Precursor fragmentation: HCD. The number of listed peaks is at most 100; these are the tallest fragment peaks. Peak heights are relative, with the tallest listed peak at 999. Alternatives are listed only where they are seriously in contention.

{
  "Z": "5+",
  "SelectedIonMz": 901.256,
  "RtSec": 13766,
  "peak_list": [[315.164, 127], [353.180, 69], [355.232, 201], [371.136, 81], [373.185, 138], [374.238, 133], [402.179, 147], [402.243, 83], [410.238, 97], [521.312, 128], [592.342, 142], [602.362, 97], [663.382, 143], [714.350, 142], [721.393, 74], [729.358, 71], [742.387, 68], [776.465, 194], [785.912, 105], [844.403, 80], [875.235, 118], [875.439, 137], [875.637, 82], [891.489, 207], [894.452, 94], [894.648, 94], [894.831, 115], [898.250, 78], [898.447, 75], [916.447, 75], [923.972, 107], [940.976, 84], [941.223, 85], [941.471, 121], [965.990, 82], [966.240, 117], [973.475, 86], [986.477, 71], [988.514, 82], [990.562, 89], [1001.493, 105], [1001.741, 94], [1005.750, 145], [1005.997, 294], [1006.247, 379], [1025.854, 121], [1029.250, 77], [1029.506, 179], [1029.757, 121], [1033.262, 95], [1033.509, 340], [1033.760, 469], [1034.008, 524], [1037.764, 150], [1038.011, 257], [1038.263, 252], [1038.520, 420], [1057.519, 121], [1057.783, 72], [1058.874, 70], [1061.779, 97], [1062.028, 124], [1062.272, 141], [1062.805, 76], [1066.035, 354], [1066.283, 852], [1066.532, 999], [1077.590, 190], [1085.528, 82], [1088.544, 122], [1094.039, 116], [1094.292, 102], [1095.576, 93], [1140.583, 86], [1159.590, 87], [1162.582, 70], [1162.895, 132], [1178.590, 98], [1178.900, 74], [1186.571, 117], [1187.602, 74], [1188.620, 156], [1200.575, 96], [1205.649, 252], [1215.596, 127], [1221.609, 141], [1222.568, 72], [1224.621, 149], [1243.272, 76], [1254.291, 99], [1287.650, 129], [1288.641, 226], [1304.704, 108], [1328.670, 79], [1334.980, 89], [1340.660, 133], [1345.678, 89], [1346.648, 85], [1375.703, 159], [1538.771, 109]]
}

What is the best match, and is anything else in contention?
LQIQC(+57.02)VVEDDKVGTDLLEEEITKFEEHVQSVDIAAFNKI (prob. 0.99)

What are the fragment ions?
y11 = 1205.65; y22^2 = 1288.64; y8 = 891.49; b3 = 355.23; y7 = 776.47; y10 = 1077.59; y11-NH3 = 1188.62; int(IQC(+57.02)) = 402.18; y6 = 663.38; b12^2 = 714.35; y5 = 592.34; y3 = 374.24; y35^3 = 1340.66; y4 = 521.31; y21-NH3^2 = 1215.60; int(VQS) = 315.16; y27^3 = 1025.85; y12 = 1304.70; y16^2 = 923.97; y14^2 = 785.91; y33^3 = 1254.29; y9 = 990.56; y20^2 = 1159.59; b9 = 1085.53; b16-H2O^2 = 898.45; y13^2 = 721.39; y28^3 = 1058.87; b6 = 742.39

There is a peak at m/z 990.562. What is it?
The ion observed at m/z 990.562 is y9. It represents the last 9 residues (VDIAAFNKI), charge 1+.

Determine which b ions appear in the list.
b3, b6, b9 and b12.

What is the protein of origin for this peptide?
Elongation factor 1-delta (EEF1D, P29692), residues 243 to 281.